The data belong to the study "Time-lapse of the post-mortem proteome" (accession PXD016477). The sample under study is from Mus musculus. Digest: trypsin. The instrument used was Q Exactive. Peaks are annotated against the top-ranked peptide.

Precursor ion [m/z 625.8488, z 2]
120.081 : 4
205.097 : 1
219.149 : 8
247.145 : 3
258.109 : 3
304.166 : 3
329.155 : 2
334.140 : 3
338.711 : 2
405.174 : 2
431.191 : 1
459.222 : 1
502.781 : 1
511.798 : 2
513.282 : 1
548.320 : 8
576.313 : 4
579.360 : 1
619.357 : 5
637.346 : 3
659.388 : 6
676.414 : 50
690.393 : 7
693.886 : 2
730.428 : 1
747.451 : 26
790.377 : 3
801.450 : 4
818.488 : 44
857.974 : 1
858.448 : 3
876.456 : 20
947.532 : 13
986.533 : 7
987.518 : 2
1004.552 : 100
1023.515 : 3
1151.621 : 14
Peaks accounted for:
y4 579.36
y5 676.41
y5++ 338.71
y6 747.45
y7 818.49
y8 947.53
y9 1004.55
y9++ 502.78
y10 1151.62
y10++ 576.31
b2 247.15
b3 304.17
y5-NH3 659.39
y6-NH3 730.43
y9-H2O 986.53
y9-NH3 987.52
a2 219.15
internal FG 205.10
internal GEA 258.11
internal FGE 334.14
internal FGEA 405.17
Imm-F 120.08
Plausible peptides:
1. VFGEAAPYLRK (confident, 99%)
Modified residues: none | Monoisotopic mass: 1249.6819 Da | Matched intensity: 82% | Termini: one end was not made by the enzyme